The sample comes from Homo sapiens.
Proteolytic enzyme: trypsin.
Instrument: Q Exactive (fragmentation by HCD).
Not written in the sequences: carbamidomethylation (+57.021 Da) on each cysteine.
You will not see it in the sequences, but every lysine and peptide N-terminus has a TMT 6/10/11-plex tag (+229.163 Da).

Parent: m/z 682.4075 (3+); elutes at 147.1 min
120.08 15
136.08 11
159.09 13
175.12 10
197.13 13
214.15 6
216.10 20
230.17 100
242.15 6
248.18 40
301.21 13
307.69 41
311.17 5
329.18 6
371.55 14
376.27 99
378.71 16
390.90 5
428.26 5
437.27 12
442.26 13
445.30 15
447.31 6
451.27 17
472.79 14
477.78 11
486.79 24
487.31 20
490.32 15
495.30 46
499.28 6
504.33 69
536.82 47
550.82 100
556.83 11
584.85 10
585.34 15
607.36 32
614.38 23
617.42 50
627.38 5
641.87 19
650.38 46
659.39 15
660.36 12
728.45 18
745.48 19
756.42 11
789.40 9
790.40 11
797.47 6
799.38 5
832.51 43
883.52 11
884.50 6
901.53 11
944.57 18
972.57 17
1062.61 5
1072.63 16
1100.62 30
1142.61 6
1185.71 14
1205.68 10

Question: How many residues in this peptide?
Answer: 14 residues long.

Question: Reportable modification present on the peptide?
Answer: No, none.

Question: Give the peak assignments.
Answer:
- 550.82: b8^2
- 230.17: whole tag
- 376.27: y1
- 504.33: y2
- 617.42: y3
- 832.51: y5
- 307.69: b3^2
- 607.36: b9^2
- 1100.62: b8
- 486.79: b7^2
- 614.38: b3
- 216.10: int(SQ)
- 487.31: y2-17
- 641.87: b10-18^2
- 745.48: y4
- 944.57: a7
- 728.45: y4-17
- 451.27: b6^2
- 972.57: b7
- 1072.63: a8
- 442.26: b6-18^2
- 883.52: b6-18
- 477.78: b7-18^2
- 901.53: b6
- 214.15: int(QL-28)
- 242.15: int(QL)
- 329.18: int(QLS)
- 797.47: b5-17
- 884.50: b6-17
- 311.17: int(QLS-18)

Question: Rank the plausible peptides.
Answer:
  RIDSLSAQLSQLQK: 0.99

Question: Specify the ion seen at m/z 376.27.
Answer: Peak at m/z 376.27, assigned y1: the last residue (K), charge 1+.

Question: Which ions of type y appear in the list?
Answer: y1, y2, y3, y4 and y5.

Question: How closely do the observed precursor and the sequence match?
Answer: -1.9 ppm, based on a calculated m/z of 682.4088.

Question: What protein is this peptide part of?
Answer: Prelamin-A/C (LMNA, P02545), residues 298 to 311.